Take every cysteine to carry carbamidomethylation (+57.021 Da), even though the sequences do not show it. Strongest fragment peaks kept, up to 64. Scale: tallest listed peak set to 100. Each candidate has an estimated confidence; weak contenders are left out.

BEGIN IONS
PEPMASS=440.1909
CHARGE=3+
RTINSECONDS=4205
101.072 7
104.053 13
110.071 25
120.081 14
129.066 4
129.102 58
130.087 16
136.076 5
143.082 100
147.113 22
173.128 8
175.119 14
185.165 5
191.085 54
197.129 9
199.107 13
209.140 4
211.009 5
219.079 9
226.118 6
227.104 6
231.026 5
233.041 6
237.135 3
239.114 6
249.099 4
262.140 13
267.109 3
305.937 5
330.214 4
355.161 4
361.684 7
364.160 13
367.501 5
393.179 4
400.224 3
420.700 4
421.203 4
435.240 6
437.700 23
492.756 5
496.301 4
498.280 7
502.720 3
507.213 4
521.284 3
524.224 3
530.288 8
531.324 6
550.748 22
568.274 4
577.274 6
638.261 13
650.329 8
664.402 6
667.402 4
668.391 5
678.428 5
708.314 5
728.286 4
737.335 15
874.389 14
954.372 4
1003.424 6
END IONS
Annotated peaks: 104.053 imm(M), 110.071 imm(H), 129.102 y1-H2O+, 130.087 y1-NH3+, 147.113 y1+, 191.085 a2+, 219.079 b2+, 262.140 y2+, 364.160 int PEH, 367.501 y9+++, 393.179 y3+, 437.700 y7++, 524.224 y4+, 550.748 y9++, 577.274 int PEHVN, 638.261 y5+, 708.314 int PEHVNM, 737.335 y6+, 874.389 y7+, 1003.424 y8+
Possible identities:
1) SMPEHVNMMDK: confident
Backbone bonds with an ion: 9 of 10
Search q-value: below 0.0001
Neutral mass: 1317.551 Da
Stretches of unproven order: S1-M2

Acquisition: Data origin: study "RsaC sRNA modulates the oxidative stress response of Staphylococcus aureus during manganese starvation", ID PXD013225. Derived from Staphylococcus aureus. Conditions of this sample: material: cytoplasmic proteins; method: label-free nanoLC-MS/MS. Protein digestion was performed with trypsin.